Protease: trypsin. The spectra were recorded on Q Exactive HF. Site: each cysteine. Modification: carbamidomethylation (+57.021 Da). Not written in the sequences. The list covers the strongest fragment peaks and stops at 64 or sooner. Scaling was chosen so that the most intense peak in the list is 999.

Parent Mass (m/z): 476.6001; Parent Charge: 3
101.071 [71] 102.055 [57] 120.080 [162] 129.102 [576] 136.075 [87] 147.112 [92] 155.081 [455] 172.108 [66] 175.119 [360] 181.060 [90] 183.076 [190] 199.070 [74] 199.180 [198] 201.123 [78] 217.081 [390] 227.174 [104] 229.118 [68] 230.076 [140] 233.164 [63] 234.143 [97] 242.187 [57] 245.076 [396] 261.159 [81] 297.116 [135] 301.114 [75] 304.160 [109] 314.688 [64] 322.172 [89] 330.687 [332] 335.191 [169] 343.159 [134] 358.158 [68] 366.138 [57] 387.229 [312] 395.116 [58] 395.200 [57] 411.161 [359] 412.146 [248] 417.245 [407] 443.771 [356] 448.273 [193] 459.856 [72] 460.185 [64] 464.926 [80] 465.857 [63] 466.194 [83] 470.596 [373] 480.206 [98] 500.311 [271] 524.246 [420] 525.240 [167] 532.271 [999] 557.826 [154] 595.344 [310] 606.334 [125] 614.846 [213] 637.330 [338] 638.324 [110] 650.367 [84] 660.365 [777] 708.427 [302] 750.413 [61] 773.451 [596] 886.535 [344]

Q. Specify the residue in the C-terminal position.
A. R, arginine.

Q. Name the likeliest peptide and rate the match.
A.
  QANDILLKDIER (high, 99%)

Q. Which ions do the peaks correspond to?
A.
y1 175.119
y2 304.160
y3 417.245
y4 532.271
y5 660.365
y5^2 330.687
y6 773.451
y6^2 387.229
y7 886.535
y7^2 443.771
y8^2 500.311
y9^2 557.826
y10^2 614.846
y11^2 650.367
y5-NH3^2 322.172
y10-NH3^2 606.334
b2-NH3 183.076
b3-NH3 297.116
b4-H2O 411.161
b4-NH3 412.146
b5-H2O 524.246
b6-H2O 637.330
b7-H2O 750.413
a1 101.071
a2 172.108
p-H2O^3 470.596
int IL-CO 199.180
int DI-CO 201.123
int IL 227.174
int DI 229.118
int ND 230.076
int LK 242.187
int AND 301.114
int NDI 343.159
Imm-E 102.055
Looks chimeric with: DELFITSK [z=2] - y1 147.112, y2 234.143, b2 245.076, y3 335.191, b3 358.158, y4 448.273, y5 595.344, y6 708.427